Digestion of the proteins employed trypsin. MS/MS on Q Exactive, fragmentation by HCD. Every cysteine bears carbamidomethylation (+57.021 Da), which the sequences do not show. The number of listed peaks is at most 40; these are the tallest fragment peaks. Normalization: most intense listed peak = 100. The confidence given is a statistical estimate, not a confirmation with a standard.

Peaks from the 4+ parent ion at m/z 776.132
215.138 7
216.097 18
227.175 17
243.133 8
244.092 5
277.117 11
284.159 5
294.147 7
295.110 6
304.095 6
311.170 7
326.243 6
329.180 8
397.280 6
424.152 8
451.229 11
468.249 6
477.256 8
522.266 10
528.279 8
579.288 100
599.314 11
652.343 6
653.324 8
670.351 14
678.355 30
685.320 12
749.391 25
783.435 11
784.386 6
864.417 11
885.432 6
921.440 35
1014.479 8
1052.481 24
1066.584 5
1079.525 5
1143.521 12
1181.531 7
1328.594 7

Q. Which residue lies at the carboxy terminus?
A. Arginine, written R.

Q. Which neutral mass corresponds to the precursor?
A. 3100.499 Da = 4 × (m/z − 1.00728).

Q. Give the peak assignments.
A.
* 579.29 = y(5)
* 921.44 = y(9)
* 678.36 = y(6)
* 749.39 = y(7)
* 1052.48 = y(10)
* 216.10 = b(2)
* 227.18 = int IL
* 670.35 = b(7)
* 783.44 = b(8)
* 599.31 = b(6)
* 864.42 = y(8)
* 451.23 = y(3)
* 277.12 = int FE
* 522.27 = y(4)
* 528.28 = b(5)
* 329.18 = b(3)
* 243.13 = int LE
* 424.15 = int M(+15.99)FE
* 653.32 = b(7)-NH3
* 1181.53 = y(11)
* 311.17 = b(3)-H2O
* 215.14 = int TL
* 1328.59 = y(12)
* 304.10 = int MGD
* 652.34 = b(7)-H2O
* 295.11 = int M(+15.99)F
* 1066.58 = b(11)-H2O
* 244.09 = int GDA

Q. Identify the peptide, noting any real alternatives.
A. NTLQAAALSTILEQTAM(+15.99)FEMGDAVGAFER
Estimated confidence: 99%

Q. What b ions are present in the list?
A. b2, b3, b5, b6, b7 and b8.